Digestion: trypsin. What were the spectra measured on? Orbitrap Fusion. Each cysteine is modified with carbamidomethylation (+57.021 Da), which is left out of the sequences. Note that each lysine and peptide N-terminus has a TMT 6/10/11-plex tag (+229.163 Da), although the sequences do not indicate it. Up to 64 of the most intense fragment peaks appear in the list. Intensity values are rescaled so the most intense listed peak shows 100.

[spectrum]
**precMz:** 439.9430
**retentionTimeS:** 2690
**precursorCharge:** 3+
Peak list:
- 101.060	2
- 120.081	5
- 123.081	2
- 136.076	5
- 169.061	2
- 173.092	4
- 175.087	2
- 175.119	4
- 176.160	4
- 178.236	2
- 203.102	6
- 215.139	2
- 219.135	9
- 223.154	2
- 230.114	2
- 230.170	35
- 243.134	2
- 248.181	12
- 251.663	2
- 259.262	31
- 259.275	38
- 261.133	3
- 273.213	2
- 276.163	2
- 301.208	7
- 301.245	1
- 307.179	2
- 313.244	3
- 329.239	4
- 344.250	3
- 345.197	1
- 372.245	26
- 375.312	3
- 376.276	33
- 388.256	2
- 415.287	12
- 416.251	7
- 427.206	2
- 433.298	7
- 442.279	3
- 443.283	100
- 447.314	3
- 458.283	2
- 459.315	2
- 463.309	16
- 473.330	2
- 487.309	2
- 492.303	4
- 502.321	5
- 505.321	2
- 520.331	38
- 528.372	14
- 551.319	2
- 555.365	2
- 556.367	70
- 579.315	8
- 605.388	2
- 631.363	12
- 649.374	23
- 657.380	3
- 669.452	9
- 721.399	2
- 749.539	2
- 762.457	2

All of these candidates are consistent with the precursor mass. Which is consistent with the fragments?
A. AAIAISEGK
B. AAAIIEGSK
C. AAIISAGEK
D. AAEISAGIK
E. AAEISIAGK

AAAIIEGSK, labeled B.

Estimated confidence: confident
Matched peaks:
- int(IE-28), 215.14
- y2-18^2, 223.15
- tag ion, 230.17
- int(IE), 243.13
- y3-18^2, 251.66
- a1, 273.21
- b1, 301.21
- a2, 344.25
- b2, 372.25
- y1, 376.28
- a3, 415.29
- b3, 443.28
- y2, 463.31
- y3-18, 502.32
- y3, 520.33
- a4, 528.37
- b4, 556.37
- y4-18, 631.36
- y4, 649.37
- b5, 669.45
- y5, 762.46